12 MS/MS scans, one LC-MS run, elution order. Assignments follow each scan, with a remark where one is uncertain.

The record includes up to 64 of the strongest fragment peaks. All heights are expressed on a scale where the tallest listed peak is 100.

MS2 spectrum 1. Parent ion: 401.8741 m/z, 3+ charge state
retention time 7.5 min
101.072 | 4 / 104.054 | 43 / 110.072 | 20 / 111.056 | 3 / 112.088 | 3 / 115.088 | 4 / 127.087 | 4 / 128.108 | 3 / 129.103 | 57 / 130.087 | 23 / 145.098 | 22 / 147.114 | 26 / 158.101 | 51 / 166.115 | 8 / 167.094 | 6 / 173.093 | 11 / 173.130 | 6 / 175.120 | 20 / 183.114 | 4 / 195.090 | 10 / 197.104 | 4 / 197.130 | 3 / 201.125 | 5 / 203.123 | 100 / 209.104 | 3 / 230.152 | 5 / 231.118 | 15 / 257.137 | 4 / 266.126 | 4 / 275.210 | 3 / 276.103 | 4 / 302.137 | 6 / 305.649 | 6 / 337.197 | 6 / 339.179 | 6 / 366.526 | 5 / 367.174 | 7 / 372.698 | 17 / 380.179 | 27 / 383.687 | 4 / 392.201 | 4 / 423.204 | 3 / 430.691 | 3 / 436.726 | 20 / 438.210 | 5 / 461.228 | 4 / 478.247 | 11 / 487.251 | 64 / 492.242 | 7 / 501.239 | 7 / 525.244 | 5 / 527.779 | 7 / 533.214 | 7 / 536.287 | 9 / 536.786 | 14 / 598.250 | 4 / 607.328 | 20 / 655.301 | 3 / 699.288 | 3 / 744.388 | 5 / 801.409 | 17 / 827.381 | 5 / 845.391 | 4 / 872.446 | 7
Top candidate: MVTAGHAC(cam)TKK, 99%
Mods: carbamidomethylation on C8; Share of listed intensity explained: 71%
What each peak is: y_1+ = 147.11, y_2+ = 275.21, y_4+ = 536.29, y_5+ = 607.33, y_6+ = 744.39, y_6++ = 372.70, y_7+ = 801.41, y_8+ = 872.45, y_8++ = 436.73, y_9++ = 487.25, y_10++ = 536.79, b_2+ = 231.12, y_1-H2O+ = 129.10, y_1-NH3+ = 130.09, y_7-H2O++ = 392.20, y_9-H2O++ = 478.25, y_10-H2O++ = 527.78, a_2+ = 203.12, int(TA-CO) = 145.10, int(GH-CO) = 167.09, int(TA) = 173.09, int(VT-CO) = 173.13, int(VT-H2O) = 183.11, int(GH) = 195.09, int(VT) = 201.13, int(HA) = 209.10, int(TK) = 230.15, int(AGH) = 266.13, int(TAGH) = 367.17, imm. M = 104.05, imm. H = 110.07

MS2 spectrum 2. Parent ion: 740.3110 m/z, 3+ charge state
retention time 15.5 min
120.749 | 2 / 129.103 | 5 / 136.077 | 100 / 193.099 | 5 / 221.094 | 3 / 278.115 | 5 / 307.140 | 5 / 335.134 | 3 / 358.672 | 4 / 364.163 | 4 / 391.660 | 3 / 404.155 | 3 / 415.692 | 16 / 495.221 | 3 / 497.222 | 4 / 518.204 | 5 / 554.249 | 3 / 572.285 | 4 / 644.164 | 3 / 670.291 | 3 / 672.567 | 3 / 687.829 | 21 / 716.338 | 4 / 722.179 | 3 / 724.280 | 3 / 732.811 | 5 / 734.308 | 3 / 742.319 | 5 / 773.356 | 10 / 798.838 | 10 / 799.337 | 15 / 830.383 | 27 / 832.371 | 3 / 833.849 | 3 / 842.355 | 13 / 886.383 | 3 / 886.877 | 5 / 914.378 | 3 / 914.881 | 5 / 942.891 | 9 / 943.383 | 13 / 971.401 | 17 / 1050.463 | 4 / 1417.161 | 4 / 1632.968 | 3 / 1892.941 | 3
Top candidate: GGYGGGSSGGGSSSGGGYGGGSSSGGHK, 90%
Mods: none; Share of listed intensity explained: 76%
What each peak is: y_6+ = 572.29, y_8+ = 716.34, y_8++ = 358.67, y_9+ = 773.36, y_10+ = 830.38, y_10++ = 415.69, y_11++ = 497.22, y_12+ = 1050.46, y_13++ = 554.25, y_20++ = 798.84, y_21++ = 842.36, y_23++ = 914.38, y_24++ = 942.89, y_25++ = 971.40, b_3+ = 278.12, b_4+ = 335.13, y_1-H2O+ = 129.10, y_18-H2O++ = 732.81, y_21-NH3++ = 833.85, b_7-H2O+ = 518.20, a_4+ = 307.14, precursor-H2O+++ = 734.31, int(GY-CO) = 193.10, int(GY) = 221.09, imm. Y = 136.08, y_20++ isotope = 799.34, y_23++ isotope = 914.88

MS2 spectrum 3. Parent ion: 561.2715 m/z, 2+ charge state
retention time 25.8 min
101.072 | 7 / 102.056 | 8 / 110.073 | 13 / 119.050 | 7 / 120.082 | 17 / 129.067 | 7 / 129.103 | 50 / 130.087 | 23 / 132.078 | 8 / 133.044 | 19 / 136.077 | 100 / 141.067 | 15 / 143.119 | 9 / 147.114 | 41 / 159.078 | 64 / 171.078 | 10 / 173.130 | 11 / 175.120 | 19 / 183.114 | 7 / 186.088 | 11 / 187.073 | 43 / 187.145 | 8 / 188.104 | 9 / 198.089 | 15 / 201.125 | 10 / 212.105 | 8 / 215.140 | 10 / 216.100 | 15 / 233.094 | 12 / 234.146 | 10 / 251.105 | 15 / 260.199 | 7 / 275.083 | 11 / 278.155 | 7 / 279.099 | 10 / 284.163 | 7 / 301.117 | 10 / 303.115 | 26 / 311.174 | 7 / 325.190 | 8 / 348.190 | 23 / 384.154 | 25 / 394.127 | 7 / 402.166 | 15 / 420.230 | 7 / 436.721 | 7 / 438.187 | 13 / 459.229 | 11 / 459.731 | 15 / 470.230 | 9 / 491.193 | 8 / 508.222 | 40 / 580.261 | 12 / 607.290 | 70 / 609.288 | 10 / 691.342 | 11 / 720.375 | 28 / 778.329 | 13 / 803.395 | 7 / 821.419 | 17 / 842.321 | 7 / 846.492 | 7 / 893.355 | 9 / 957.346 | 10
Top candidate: DANTIVC(cam)NSK, 99%
Mods: carbamidomethylation on C7; Share of listed intensity explained: 54%
What each peak is: y_1+ = 147.11, y_2+ = 234.15, y_3+ = 348.19, y_4+ = 508.22, y_5+ = 607.29, y_6+ = 720.38, y_7+ = 821.42, b_2+ = 187.07, b_3+ = 301.12, b_4+ = 402.17, y_1-H2O+ = 129.10, y_1-NH3+ = 130.09, y_4-NH3+ = 491.19, y_8-H2O++ = 459.23, b_4-H2O+ = 384.15, a_2+ = 159.08, int(AN) = 186.09, int(TI-CO) = 187.15, int(NT-CO) = 188.10, int(NT-H2O) = 198.09, int(TI) = 215.14, int(NT) = 216.10, int(C(cam)N) = 275.08, imm. C(cam) = 133.04

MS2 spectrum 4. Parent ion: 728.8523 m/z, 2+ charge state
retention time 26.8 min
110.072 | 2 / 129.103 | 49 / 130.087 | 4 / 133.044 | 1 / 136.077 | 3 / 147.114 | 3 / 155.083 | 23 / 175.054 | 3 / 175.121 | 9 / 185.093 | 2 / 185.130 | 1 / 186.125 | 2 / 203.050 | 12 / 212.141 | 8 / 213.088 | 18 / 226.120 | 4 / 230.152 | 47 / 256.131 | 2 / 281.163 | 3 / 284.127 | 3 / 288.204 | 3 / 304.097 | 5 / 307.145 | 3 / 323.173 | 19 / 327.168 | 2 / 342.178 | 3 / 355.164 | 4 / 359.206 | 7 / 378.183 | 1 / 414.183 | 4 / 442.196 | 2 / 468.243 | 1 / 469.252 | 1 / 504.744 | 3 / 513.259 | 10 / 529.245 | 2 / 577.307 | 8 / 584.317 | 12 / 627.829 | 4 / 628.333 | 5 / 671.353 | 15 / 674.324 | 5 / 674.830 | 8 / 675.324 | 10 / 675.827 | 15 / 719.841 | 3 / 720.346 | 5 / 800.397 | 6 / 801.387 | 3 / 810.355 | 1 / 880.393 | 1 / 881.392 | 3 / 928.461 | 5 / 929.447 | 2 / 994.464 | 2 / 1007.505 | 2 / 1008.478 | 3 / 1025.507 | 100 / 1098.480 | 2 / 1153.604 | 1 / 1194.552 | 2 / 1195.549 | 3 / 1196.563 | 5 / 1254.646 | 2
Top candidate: (ac)-C(cam)TKPQESPGAPSR, 99%
Mods: acetylation on the N-terminus and carbamidomethylation on C1; Share of listed intensity explained: 69%
What each peak is: y_1+ = 175.12, y_3+ = 359.21, y_6+ = 584.32, y_7+ = 671.35, y_8+ = 800.40, y_9+ = 928.46, y_10+ = 1025.51, y_10++ = 513.26, y_11+ = 1153.60, y_11++ = 577.31, y_12+ = 1254.65, y_12++ = 627.83, b_1+ = 203.05, b_2+ = 304.10, b_4+ = 529.25, b_11+ = 1195.55, y_3-NH3+ = 342.18, y_5-H2O+ = 469.25, y_10-H2O+ = 1007.51, y_10-NH3+ = 1008.48, y_10-NH3++ = 504.74, b_3-H2O+ = 414.18, a_1+ = 175.05, precursor-H2O++ = 719.84, precursor-NH3++ = 720.35, int(PG) = 155.08, int(SP) = 185.09, int(TK-H2O) = 212.14, int(PQ) = 226.12, int(TK) = 230.15, int(APS) = 256.13, int(PGAP) = 323.17, int(PQE) = 355.16, int(PQES) = 442.20, imm. C(cam) = 133.04, y_12++ isotope = 628.33

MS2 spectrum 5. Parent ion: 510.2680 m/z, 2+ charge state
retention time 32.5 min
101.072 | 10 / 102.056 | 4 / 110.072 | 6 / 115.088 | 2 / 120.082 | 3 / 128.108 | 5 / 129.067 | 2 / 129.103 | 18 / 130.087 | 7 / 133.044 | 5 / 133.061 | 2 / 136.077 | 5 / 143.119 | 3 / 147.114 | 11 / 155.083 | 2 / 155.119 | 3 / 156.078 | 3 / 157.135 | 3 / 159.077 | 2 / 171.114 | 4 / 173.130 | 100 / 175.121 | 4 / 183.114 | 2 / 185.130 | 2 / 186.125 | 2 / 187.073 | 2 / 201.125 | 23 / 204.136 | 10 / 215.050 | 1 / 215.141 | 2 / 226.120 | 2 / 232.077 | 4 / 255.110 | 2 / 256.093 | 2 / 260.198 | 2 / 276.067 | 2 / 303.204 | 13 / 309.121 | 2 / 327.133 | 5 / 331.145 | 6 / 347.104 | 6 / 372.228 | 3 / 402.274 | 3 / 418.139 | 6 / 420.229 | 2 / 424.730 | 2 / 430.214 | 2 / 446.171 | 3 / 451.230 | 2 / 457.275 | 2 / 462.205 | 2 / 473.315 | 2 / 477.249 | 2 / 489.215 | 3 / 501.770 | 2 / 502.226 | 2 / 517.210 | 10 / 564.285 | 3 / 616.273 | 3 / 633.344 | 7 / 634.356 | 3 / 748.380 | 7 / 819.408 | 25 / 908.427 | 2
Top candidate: TVADC(cam)AVVGK, 99%
Mods: carbamidomethylation on C5; Share of listed intensity explained: 69%
What each peak is: y_1+ = 147.11, y_2+ = 204.14, y_3+ = 303.20, y_4+ = 402.27, y_5+ = 473.32, y_6+ = 633.34, y_8+ = 819.41, b_2+ = 201.13, y_1-H2O+ = 129.10, y_1-NH3+ = 130.09, y_2-H2O+ = 186.13, y_9-NH3++ = 451.23, b_2-H2O+ = 183.11, a_2+ = 173.13, int(VA-CO) = 143.12, int(AD-CO) = 159.08, int(VA) = 171.11, int(AD) = 187.07, int(C(cam)A) = 232.08, int(DC(cam)) = 276.07, int(C(cam)AV) = 331.15, int(ADC(cam)) = 347.10, int(ADC(cam)A) = 418.14, int(C(cam)AVV) = 430.21, int(VADC(cam)) = 446.17, imm. C(cam) = 133.04

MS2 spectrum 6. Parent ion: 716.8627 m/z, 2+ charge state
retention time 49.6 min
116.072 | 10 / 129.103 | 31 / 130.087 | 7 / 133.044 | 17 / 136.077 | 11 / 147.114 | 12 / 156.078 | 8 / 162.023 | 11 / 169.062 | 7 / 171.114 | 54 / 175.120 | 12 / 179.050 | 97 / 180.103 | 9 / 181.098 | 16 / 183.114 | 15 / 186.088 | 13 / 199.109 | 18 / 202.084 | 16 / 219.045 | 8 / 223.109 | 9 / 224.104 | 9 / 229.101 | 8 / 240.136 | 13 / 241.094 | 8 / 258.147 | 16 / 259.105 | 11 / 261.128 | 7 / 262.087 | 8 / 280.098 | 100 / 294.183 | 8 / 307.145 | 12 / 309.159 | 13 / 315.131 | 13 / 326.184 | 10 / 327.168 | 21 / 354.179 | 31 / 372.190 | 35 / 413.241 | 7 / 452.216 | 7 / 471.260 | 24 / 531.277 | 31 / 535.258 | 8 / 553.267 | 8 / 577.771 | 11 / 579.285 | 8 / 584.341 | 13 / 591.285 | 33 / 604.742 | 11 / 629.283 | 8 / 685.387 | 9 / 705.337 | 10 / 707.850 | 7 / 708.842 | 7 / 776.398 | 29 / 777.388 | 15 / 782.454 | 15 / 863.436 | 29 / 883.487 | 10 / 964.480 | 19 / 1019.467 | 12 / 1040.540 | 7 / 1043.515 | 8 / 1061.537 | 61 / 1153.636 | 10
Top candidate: LGSNPTSGKPTITC(cam), 99%
Mods: carbamidomethylation on C14; Share of listed intensity explained: 63%
What each peak is: y_1+ = 179.05, y_2+ = 280.10, y_5+ = 591.29, y_7+ = 776.40, y_8+ = 863.44, y_9+ = 964.48, y_10+ = 1061.54, y_10++ = 531.28, b_2+ = 171.11, b_3+ = 258.15, b_4+ = 372.19, b_11+ = 1040.54, b_12+ = 1153.64, y_2-H2O+ = 262.09, y_11-H2O++ = 579.29, b_3-H2O+ = 240.14, b_4-H2O+ = 354.18, b_5-NH3+ = 452.22, b_6-NH3+ = 553.27, int(PT-H2O) = 181.10, int(PT) = 199.11, int(SN) = 202.08, int(GSN-H2O) = 241.09, int(GSN) = 259.11, int(PTIT) = 413.24, int(PTSGK) = 471.26, imm. C(cam) = 133.04

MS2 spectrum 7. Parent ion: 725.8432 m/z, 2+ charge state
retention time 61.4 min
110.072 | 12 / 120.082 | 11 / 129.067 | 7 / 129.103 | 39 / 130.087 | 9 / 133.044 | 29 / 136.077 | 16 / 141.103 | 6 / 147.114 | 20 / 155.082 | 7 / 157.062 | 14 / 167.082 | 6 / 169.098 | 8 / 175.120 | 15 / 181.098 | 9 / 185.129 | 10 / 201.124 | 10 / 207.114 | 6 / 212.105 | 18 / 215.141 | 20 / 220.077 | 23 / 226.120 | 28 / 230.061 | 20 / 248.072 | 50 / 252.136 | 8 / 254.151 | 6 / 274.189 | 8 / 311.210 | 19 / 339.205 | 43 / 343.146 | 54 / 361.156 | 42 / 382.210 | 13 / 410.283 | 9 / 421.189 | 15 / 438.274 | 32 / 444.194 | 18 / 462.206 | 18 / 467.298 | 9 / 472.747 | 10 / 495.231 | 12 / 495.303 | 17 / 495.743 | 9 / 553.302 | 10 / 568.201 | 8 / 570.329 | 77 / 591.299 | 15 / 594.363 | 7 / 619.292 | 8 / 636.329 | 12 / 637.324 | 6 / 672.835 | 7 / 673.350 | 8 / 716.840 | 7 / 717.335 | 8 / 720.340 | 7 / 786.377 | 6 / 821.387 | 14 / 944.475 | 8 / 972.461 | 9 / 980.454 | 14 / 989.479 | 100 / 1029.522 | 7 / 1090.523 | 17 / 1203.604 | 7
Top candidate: C(cam)SLTPATEGLC(cam)NK, 99%
Mods: carbamidomethylation on C1 and carbamidomethylation on C11; Share of listed intensity explained: 51%
What each peak is: y_1+ = 147.11, y_3+ = 421.19, y_5+ = 591.30, y_6+ = 720.34, y_7+ = 821.39, y_9+ = 989.48, y_10+ = 1090.52, y_11+ = 1203.60, b_2+ = 248.07, b_3+ = 361.16, b_4+ = 462.21, y_1-H2O+ = 129.10, y_1-NH3+ = 130.09, y_9-NH3+ = 972.46, b_2-H2O+ = 230.06, b_3-H2O+ = 343.15, b_4-H2O+ = 444.19, a_1+ = 133.04, a_2+ = 220.08, precursor-H2O++ = 716.84, precursor-NH3++ = 717.34, int(PA-CO) = 141.10, int(PA) = 169.10, int(SL) = 201.12, int(LT) = 215.14

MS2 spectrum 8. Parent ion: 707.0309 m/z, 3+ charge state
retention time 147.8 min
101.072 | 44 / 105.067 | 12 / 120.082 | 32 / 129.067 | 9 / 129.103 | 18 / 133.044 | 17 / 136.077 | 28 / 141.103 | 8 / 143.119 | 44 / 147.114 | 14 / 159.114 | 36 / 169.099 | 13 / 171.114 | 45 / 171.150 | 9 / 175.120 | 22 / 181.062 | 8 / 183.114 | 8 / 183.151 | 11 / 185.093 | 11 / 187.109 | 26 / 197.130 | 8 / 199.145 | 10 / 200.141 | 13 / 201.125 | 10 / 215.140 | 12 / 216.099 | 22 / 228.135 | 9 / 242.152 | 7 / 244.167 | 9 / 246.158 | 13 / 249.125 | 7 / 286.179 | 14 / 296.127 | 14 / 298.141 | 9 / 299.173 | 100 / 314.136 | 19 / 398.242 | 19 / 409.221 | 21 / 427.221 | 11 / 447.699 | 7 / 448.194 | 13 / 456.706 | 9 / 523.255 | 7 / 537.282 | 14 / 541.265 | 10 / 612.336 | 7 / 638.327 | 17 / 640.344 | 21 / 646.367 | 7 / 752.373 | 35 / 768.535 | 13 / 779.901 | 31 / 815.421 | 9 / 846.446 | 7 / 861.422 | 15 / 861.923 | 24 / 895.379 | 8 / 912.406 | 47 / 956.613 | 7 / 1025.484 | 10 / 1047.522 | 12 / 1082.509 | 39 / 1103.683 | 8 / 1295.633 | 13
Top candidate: GLQVPSELGGVGLC(cam)NTQYAR, 99%
Mods: carbamidomethylation on C14; Share of listed intensity explained: 64%
What each peak is: y_1+ = 175.12, y_2+ = 246.16, y_3+ = 409.22, y_4+ = 537.28, y_5+ = 638.33, y_6+ = 752.37, y_7+ = 912.41, y_7++ = 456.71, y_8+ = 1025.48, y_9+ = 1082.51, y_12+ = 1295.63, y_16++ = 861.42, b_2+ = 171.11, b_3+ = 299.17, b_4+ = 398.24, y_7-NH3+ = 895.38, y_7-H2O++ = 447.70, y_7-NH3++ = 448.19, a_2+ = 143.12, int(PS) = 185.09, int(VP) = 197.13, int(QV-CO) = 200.14, int(NT) = 216.10, int(QV) = 228.14, int(LQ) = 242.15, int(PSE-H2O) = 296.13, int(PSE) = 314.14, int(PSEL) = 427.22, int(PSELGG) = 541.27, imm. Q = 101.07, imm. C(cam) = 133.04, imm. Y = 136.08, y_16++ isotope = 861.92

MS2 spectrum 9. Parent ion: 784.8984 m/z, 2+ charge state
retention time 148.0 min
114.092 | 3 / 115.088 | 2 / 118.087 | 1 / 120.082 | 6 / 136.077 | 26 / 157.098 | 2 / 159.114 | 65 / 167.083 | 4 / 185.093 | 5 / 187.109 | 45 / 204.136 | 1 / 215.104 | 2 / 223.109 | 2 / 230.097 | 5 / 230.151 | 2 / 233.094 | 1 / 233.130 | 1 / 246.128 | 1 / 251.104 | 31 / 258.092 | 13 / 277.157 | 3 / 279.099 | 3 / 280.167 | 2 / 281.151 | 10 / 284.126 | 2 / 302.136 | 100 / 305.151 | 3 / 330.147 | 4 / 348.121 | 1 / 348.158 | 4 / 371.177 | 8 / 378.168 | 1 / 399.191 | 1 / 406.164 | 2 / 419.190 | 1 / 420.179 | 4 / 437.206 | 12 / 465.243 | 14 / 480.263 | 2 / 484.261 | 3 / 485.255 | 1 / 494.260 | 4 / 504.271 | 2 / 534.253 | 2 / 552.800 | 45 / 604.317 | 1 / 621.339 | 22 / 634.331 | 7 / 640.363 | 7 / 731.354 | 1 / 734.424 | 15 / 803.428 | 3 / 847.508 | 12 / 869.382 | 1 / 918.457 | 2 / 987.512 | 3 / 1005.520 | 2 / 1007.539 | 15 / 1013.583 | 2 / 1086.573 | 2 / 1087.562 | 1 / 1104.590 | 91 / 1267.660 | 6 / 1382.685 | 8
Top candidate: SVDYPC(cam)LLRPSYV, 99%
Mods: carbamidomethylation on C6; Share of listed intensity explained: 87%
What each peak is: y_1+ = 118.09, y_2+ = 281.15, y_5+ = 621.34, y_6+ = 734.42, y_7+ = 847.51, y_8+ = 1007.54, y_8++ = 504.27, y_9+ = 1104.59, y_9++ = 552.80, y_10+ = 1267.66, y_10++ = 634.33, y_11+ = 1382.69, b_2+ = 187.11, b_3+ = 302.14, y_5-NH3+ = 604.32, y_9-H2O+ = 1086.57, y_9-NH3+ = 1087.56, b_3-H2O+ = 284.13, a_2+ = 159.11, int(PS-CO) = 157.10, int(PS-H2O) = 167.08, int(PS) = 185.09, int(VD) = 215.10, int(SY-CO) = 223.11, int(PC(cam)-CO) = 230.10, int(SY-H2O) = 233.09, int(SY) = 251.10, int(PC(cam)) = 258.09, int(DY) = 279.10, int(PSY-H2O) = 330.15, int(PSY) = 348.16, int(PC(cam)L) = 371.18, int(VDY) = 378.17, int(PC(cam)LL) = 484.26, int(PC(cam)LLR) = 640.36, imm. Y = 136.08

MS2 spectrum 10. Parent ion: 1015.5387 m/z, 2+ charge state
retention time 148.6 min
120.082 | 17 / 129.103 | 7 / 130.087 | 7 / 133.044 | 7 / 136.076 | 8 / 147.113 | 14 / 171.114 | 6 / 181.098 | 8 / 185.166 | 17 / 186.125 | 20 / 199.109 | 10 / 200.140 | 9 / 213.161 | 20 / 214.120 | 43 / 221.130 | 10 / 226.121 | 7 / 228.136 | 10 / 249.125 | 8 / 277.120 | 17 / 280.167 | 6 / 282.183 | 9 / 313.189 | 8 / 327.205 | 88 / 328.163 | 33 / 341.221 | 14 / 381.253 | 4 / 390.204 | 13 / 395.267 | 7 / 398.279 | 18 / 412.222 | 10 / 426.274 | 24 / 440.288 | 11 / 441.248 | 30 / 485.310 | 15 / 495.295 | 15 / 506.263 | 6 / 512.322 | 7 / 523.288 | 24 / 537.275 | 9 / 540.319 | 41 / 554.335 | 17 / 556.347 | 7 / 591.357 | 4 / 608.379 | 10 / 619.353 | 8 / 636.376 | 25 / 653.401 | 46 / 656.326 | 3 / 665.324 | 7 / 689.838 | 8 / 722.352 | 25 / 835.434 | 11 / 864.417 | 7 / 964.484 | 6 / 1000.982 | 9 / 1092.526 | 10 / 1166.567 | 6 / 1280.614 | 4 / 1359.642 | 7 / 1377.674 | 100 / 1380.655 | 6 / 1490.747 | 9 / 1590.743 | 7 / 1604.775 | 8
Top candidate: IVNVNIPTSGAEIGGAFGGEK, 99%
Mods: none; Share of listed intensity explained: 75%
What each peak is: y_1+ = 147.11, y_4+ = 390.20, y_5+ = 537.28, y_7+ = 665.32, y_8+ = 722.35, y_9+ = 835.43, y_10+ = 964.48, y_12+ = 1092.53, y_14+ = 1280.61, y_15+ = 1377.67, y_16+ = 1490.75, y_17+ = 1604.78, b_2+ = 213.16, b_3+ = 327.21, b_4+ = 426.27, b_5+ = 540.32, b_6+ = 653.40, y_1-H2O+ = 129.10, y_1-NH3+ = 130.09, y_15-H2O+ = 1359.64, b_5-NH3+ = 523.29, b_6-NH3+ = 636.38, a_2+ = 185.17, a_4+ = 398.28, a_5+ = 512.32, int(IG) = 171.11, int(PT-H2O) = 181.10, int(VN-CO) = 186.13, int(PT) = 199.11, int(NI-CO) = 200.14, int(VN) = 214.12, int(NI) = 228.14, int(VNV) = 313.19, int(NVN) = 328.16, int(NVNI) = 441.25, imm. F = 120.08

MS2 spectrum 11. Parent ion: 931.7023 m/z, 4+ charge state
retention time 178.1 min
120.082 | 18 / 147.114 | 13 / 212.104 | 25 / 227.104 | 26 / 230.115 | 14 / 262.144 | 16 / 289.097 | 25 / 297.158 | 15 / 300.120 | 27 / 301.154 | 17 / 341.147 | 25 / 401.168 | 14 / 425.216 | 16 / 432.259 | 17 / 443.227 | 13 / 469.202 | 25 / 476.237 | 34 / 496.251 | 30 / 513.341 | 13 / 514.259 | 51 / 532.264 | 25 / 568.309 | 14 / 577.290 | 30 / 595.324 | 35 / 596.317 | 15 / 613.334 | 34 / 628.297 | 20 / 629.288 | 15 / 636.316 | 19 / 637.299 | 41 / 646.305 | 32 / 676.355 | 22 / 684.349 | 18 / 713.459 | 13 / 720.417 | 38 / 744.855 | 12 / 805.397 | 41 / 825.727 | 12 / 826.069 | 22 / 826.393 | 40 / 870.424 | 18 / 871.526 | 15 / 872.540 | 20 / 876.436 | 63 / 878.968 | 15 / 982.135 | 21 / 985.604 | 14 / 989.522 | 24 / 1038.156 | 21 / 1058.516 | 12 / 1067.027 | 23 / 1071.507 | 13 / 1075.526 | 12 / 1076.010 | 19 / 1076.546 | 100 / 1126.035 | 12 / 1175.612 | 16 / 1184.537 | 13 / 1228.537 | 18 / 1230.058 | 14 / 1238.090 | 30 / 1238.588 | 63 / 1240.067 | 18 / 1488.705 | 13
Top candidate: AAATQAVPAPNQQPEVFC(cam)NQIFINN(deam)EWHDAVSR, 45% / AAATQAVPAPNQQPEVFC(cam)NQIFIN(deam)NEWHDAVSR, 45%
What each peak is (top candidate): y_4+ = 432.26, y_6+ = 684.35, y_7+ = 870.42, y_10+ = 1228.54, y_12+ = 1488.71, y_12++ = 744.86, y_14+++ = 577.29, y_17++ = 1076.01, y_20++ = 1238.59, y_20+++ = 826.07, b_5+ = 443.23, b_6+ = 514.26, b_7+ = 613.33, y_20-NH3++ = 1230.06, b_4-H2O+ = 297.16, b_5-H2O+ = 425.22, b_6-H2O+ = 496.25, b_7-H2O+ = 595.32, b_7-NH3+ = 596.32, int(ATQ) = 301.15, int(PAPNQQ) = 636.32, imm. F = 120.08

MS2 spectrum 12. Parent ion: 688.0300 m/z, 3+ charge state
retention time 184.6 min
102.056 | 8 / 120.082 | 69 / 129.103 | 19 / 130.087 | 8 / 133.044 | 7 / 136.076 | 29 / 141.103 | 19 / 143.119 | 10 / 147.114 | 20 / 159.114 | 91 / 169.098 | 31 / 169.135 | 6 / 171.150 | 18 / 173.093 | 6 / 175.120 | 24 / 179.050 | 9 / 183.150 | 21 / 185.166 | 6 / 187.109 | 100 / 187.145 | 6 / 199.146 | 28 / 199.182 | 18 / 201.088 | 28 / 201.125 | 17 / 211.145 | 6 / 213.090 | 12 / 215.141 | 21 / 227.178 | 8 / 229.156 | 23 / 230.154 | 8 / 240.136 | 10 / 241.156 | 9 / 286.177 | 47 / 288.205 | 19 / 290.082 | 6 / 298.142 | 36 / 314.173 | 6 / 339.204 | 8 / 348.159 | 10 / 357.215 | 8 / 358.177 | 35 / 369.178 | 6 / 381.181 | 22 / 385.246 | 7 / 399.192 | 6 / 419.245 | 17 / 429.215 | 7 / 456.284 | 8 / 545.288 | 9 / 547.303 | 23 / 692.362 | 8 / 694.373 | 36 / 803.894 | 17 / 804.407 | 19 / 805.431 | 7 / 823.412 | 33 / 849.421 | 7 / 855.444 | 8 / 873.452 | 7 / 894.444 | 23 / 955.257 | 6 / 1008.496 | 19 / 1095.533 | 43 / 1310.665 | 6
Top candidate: SVVVAPAQ(deam)TLSNAEFQMLR, 99%
Mods: deamidation on Q8; Share of listed intensity explained: 67%
What each peak is: y_1+ = 175.12, y_2+ = 288.21, y_3+ = 419.25, y_4+ = 547.30, y_5+ = 694.37, y_6+ = 823.41, y_7+ = 894.44, y_8+ = 1008.50, y_9+ = 1095.53, y_14++ = 803.89, b_2+ = 187.11, b_3+ = 286.18, b_4+ = 385.25, b_5+ = 456.28, b_2-H2O+ = 169.10, a_2+ = 159.11, int(VV-CO) = 171.15, int(AQ(deam)-CO) = 173.09, int(TL-CO) = 187.15, int(VV) = 199.15, int(AQ(deam)) = 201.09, int(LS) = 201.13, int(TL) = 215.14, int(APA) = 240.14, int(PAQ(deam)) = 298.14, int(VAPA) = 339.20, int(AEF) = 348.16, int(APAQ(deam)) = 369.18, int(PAQ(deam)T) = 399.19, imm. E = 102.06, imm. F = 120.08

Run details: Biological source: Homo sapiens. Sample details: method: Q Exactive, LC-MS/MS. Method used for fragmentation: HCD.